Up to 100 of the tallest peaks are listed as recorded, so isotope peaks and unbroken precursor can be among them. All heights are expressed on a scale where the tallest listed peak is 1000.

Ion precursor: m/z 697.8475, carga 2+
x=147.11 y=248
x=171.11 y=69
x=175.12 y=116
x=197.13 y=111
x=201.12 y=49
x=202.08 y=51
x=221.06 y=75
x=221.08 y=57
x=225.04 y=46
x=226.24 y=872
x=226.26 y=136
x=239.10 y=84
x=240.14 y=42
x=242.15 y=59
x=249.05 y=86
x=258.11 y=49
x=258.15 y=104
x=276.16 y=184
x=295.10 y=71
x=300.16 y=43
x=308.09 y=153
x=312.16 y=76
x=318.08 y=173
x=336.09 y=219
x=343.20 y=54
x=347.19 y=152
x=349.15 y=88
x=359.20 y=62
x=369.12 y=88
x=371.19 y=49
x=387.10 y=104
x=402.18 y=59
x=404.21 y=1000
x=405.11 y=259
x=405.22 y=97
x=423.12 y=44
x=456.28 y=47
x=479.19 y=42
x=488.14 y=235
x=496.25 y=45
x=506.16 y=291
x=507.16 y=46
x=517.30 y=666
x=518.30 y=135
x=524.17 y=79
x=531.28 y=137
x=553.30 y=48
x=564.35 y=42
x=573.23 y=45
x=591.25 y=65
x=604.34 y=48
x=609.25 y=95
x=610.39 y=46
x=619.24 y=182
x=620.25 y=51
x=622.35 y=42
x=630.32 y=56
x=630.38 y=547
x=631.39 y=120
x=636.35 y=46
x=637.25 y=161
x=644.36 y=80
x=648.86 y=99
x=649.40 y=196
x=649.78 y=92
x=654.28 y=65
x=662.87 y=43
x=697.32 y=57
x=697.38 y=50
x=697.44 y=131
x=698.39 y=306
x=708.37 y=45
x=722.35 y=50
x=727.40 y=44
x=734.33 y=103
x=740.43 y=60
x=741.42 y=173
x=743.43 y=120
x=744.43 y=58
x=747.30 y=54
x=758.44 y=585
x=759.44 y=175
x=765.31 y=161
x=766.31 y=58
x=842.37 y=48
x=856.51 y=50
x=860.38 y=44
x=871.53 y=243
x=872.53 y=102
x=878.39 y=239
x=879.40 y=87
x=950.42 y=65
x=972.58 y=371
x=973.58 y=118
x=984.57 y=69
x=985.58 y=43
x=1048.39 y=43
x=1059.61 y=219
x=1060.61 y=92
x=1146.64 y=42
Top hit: C[+47.9847]PSSTLQILGAEK
How sure: highly likely, 90%
Next best: n/a
Formula: C57H99N15O23S
Theoretical neutral mass: 1393.6759 Da
Bond coverage: 12 of 12
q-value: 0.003
Observed mass: 1393.680 Da
Order taken from the database: none
Ions assigned: 147.11 (y1), 171.11 (LG internal), 221.06 (a2), 242.15 (LQ internal), 249.05 (b2), 258.11 (GAE internal), 258.15 (y2-H2O), 276.16 (y2), 308.09 (a3), 318.08 (b3-H2O), 336.09 (b3), 343.20 (TLQ internal), 347.19 (y3), 371.19 (LGAE internal), 404.21 (y4), 405.11 (b4-H2O), 405.22 (y4 13C), 423.12 (b4), 456.28 (TLQI internal), 506.16 (b5-H2O), 507.16 (b5-H2O 13C), 517.30 (y5), 518.30 (y5 13C), 524.17 (b5), 609.25 (a6), 619.24 (b6-H2O), 622.35 (y12++), 630.38 (y6), 631.39 (y6 13C), 637.25 (b6), 740.43 (y7-H2O), 741.42 (y7-NH3), 747.30 (b7-H2O), 758.44 (y7), 759.44 (y7 13C), 765.31 (b7), 766.31 (b7 13C), 860.38 (b8-H2O), 871.53 (y8), 872.53 (y8 13C), 878.39 (b8), 879.40 (b8 13C), 972.58 (y9), 973.58 (y9 13C), 1059.61 (y10), 1060.61 (y10 13C), 1146.64 (y11)

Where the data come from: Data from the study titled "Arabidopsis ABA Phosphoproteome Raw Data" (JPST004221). The sample comes from Arabidopsis thaliana. Recorded for this sample: strain: Col-0; genotype: wild type; material: root; treatment: abscisic acid (ABA); dose: 50 µM; time: 0 min; extract: phosphopeptide enrichment (HAMMOC). The digesting enzyme was trypsin. Instrument: Q Exactive (fragmentation by HCD).